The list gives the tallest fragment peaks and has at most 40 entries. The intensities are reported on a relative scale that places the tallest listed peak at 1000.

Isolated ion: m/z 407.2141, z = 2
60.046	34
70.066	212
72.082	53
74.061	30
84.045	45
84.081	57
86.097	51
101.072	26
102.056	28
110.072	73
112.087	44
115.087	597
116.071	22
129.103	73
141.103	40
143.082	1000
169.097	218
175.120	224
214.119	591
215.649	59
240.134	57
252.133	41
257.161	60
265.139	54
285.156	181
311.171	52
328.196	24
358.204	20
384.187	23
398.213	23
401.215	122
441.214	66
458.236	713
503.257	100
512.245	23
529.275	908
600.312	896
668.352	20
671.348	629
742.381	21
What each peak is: 175.120 is y1 | 401.215 is y3 | 458.236 is y4 | 529.275 is y5 | 265.139 is y5++ | 600.312 is y6 | 671.348 is y7 | 742.381 is y8 | 143.082 is b2 | 214.119 is b3 | 285.156 is b4 | 384.187 is y3-NH3 | 441.214 is y4-NH3 | 512.245 is y5-NH3 | 115.087 is a2 | 257.161 is a4 | 398.213 is parent-H2O++ | 70.066 is P immonium | 84.045 is E-H2O immonium | 102.056 is E immonium | 112.087 is R-NH3 immonium
Top hit: AAAAAGEPR
Reliability: secure
Modifications: none; Elemental formula: C33H56N12O12; Precursor error: -0.5 ppm; Explained intensity: 86%; Backbone bonds with an ion: 7 of 8; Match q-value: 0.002; From protein: Inositol-trisphosphate 3-kinase A (ITPKA, P23677); Stretches of unproven order: E7-P8

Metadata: Source organism: Homo sapiens. Conditions of this sample: extract: MHC class I immunoprecipitated peptides. Keep in mind that nobody digested this sample with a protease before measuring it. Instrument of acquisition: orbitrap.